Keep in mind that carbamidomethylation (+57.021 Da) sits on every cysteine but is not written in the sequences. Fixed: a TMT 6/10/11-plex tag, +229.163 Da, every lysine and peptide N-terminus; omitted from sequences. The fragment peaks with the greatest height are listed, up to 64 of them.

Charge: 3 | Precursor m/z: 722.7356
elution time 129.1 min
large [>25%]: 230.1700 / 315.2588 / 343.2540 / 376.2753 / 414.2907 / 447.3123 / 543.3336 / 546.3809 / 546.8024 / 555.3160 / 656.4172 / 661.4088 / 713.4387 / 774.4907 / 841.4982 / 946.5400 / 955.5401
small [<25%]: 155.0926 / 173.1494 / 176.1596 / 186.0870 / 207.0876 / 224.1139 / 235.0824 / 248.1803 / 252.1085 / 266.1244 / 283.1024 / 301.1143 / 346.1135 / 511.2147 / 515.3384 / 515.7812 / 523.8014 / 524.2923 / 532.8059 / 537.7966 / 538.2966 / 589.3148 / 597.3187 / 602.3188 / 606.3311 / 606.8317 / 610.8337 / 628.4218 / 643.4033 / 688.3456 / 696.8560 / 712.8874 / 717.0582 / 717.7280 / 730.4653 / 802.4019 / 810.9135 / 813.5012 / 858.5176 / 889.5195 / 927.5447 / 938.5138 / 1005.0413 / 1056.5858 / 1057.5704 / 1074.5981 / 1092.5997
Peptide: IAEIGQNHQGDLDVAK
Estimated confidence: 99%
Modified residues: only the fixed ones
Molecular formula: C88[13C]8H158N24[15N]2O30
Calculated mass: 2165.1846 Da
Error: +0.2 ppm
Cleavages seen: 15 of 15
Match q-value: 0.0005
Organism: Homo sapiens
Termini: one end was not made by the enzyme
Fragment assignments:
y1+	376.2753
y2+	447.3123
y3+	546.3809
y4+	661.4088
y5+	774.4907
y6+	889.5195
y7+	946.5400
y8+	1074.5981
y9++	606.3311
b1+	343.2540
b2+	414.2907
b3+	543.3336
b4+	656.4172
b5+	713.4387
b6+	841.4982
b7+	955.5401
b8+	1092.5997
b8++	546.8024
b9++	610.8337
b11++	696.8560
b13++	810.9135
y4-H2O+	643.4033
y8-H2O+	1056.5858
y8-NH3+	1057.5704
b7-NH3+	938.5138
b9-NH3++	602.3188
b11-NH3++	688.3456
b13-NH3++	802.4019
a1+	315.2588
a3+	515.3384
a4+	628.4218
a6+	813.5012
a7+	927.5447
parent-NH3+++	717.0582
internal-GQ	186.0870
internal-NH-CO	224.1139
internal-NH	252.1085
internal-HQ	266.1244
internal-QGD	301.1143
tag ion	230.1700

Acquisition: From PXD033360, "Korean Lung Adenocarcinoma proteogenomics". Source organism: Homo sapiens. Sample details: material: lung tissue; clinical group: never-smoker lung adenocarcinoma without EGFR or ALK alteration; extract: tryptic peptides, high-pH reversed-phase fraction, global proteome; fraction: 9. Digestion protease: trypsin. Setup: Q Exactive, HCD.